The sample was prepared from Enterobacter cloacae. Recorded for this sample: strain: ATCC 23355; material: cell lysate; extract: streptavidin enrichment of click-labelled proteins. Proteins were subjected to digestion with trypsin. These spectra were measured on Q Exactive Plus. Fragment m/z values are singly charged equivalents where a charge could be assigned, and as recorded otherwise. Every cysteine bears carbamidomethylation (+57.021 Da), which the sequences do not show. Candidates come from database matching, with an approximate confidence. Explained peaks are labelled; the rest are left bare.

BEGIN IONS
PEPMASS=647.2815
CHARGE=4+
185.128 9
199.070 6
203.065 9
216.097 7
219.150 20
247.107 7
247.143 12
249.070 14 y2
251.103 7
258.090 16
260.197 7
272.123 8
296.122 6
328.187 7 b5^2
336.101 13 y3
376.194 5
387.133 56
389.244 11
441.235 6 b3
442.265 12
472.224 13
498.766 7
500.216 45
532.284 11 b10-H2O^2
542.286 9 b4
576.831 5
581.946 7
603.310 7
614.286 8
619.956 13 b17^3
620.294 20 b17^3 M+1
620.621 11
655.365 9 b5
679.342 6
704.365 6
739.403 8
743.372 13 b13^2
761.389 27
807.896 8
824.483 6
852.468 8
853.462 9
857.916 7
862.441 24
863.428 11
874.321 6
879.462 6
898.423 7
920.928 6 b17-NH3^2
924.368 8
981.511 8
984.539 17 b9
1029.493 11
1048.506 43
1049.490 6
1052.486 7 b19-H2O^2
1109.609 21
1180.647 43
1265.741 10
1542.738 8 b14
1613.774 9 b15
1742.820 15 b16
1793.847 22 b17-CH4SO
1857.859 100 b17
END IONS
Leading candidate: RFHTLSGGKPQM[+15.9949]EGAEDYTESDD - confident
Elemental formula: C107H160N30O43S
Calculated mass: 2585.0976 Da
Error: -0.3 ppm
Share of listed intensity explained: 33%
Stretches of unproven order: R1-H3, S6-K9, P10-E13, Y18-E20